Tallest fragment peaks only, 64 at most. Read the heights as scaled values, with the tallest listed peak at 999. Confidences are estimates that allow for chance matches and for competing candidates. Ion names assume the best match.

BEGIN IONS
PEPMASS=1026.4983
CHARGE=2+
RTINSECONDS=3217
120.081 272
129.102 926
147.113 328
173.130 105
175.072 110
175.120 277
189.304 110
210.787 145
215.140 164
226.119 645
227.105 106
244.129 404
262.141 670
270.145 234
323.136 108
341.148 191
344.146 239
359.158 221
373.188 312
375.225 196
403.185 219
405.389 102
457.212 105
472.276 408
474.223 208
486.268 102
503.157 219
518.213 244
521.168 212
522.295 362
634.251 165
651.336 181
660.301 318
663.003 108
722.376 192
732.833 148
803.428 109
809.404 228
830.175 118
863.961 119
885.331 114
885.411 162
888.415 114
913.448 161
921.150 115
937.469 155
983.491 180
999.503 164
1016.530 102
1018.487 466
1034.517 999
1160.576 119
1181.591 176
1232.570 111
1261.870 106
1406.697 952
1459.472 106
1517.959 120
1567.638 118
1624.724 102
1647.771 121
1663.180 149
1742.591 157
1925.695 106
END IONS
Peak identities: 147.11 is y1; 262.14 is y2; 375.23 is y3; 522.30 is y4; 651.34 is y5; 722.38 is y6; 809.40 is y7; 937.47 is y9; 1034.52 is y10; 1181.59 is y11; 1406.70 is y13; 175.07 is b2; 403.19 is b4; 518.21 is b5; 1018.49 is b9; 129.10 is y1-H2O; 244.13 is y2-H2O; 270.15 is b3-H2O; 226.12 is PQ internal; 344.15 is LDD internal; 359.16 is DDK internal; 373.19 is PQF internal; 120.08 is immonium F
Putative peptide: SSLDDKPQFPGASAEFIDK
Reliability: very strong, 99%
Modifications: none
Molecular formula: C91H138N22O32
Protein match: 2-oxoisovalerate dehydrogenase subunit alpha, mitochondrial (BCKDHA, P12694)
Measured neutral mass: 2050.982 Da
Residues the ladder does not order: L3-D4, P7-Q8, G11-A12

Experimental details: The sample comes from Homo sapiens. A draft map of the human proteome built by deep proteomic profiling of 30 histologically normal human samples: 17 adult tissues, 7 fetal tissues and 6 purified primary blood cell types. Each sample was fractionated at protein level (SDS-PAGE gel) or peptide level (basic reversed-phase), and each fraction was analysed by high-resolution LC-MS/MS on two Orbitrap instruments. Sample conditions: clinical group: histologically normal; time: adult; material: heart; extract: basic reversed-phase peptide fractionation; method: basic reversed-phase fractionation, LTQ Orbitrap Elite; fraction: 14. Fragmentation: HCD.